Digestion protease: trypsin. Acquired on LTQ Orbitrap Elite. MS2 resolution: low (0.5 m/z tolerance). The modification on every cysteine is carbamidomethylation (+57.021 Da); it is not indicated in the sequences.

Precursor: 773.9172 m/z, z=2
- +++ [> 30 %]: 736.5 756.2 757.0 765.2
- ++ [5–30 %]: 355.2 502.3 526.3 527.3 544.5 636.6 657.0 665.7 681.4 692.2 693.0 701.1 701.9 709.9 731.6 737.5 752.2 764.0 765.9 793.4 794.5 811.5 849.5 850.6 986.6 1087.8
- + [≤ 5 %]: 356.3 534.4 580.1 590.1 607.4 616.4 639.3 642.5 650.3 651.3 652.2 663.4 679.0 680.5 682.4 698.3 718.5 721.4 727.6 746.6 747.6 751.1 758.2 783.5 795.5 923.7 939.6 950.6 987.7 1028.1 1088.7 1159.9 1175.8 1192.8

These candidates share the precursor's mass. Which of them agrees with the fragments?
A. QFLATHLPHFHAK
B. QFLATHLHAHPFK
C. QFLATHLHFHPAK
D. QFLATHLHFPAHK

Candidate A: QFLATHLPHFHAK.

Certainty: very high, 99%
Labelled peaks:
  355.2 y3
  502.3 y4
  639.3 y5
  680.5 b6-H2O
  681.4 b6-NH3
  682.4 b6-NH3 iso1
  701.1 b12++ or y12-H2O++
  709.9 y12++
  736.5 y6
  737.5 y6 iso1
  765.2 prec-H2O++
  793.4 b7-H2O
  794.5 b7-NH3
  795.5 b7-NH3 iso1
  811.5 b7
  849.5 y7
  850.6 y7 iso1
  986.6 y8
  987.7 y8 iso1
  1175.8 b10-NH3
  1192.8 b10